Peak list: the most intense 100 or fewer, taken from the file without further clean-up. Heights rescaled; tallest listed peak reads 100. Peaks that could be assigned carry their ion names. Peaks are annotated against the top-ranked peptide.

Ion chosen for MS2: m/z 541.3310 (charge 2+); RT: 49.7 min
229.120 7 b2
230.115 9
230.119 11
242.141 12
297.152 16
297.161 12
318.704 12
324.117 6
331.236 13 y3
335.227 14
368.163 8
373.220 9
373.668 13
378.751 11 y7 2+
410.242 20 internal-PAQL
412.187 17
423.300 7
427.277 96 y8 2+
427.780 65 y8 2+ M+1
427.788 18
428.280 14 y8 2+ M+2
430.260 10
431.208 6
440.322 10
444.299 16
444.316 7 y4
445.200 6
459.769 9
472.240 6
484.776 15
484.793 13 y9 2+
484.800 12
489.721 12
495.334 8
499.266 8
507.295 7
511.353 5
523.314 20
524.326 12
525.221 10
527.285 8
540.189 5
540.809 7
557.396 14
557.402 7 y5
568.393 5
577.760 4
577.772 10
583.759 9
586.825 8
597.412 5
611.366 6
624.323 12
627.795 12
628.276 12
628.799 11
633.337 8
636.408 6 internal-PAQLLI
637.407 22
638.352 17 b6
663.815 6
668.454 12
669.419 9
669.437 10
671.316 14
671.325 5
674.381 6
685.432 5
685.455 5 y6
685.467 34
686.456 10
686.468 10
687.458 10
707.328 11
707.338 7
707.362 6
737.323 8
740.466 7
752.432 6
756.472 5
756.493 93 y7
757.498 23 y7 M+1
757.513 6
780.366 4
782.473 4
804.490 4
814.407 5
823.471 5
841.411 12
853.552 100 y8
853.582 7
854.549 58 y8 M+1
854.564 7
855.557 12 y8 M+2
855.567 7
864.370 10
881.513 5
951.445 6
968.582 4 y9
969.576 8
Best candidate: IDPAQLLIAK [0.99]
Theoretical neutral mass: 1080.6543 Da | Mass error: -6.3 ppm | Explained intensity: 43% | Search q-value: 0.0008 | Protein match: Valine--tRNA ligase (NEF87_001829, A0ABY6HSJ9) | Residues: 817-826 | Organism: Candidatus Lokiarchaeum | Observed mass: 1080.647 Da | Stretches of unproven order: I8-K10

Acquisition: The biological source of the sample is Candidatus Lokiarchaeum ossiferum. Sample conditions: material: formaldehyde-crosslinked cell lysate; treatment: anti-Lokiactin antibody pull-down; extract: immunoprecipitation, on-bead digest. Enzyme: trypsin. Acquisition was done on timsTOF HT.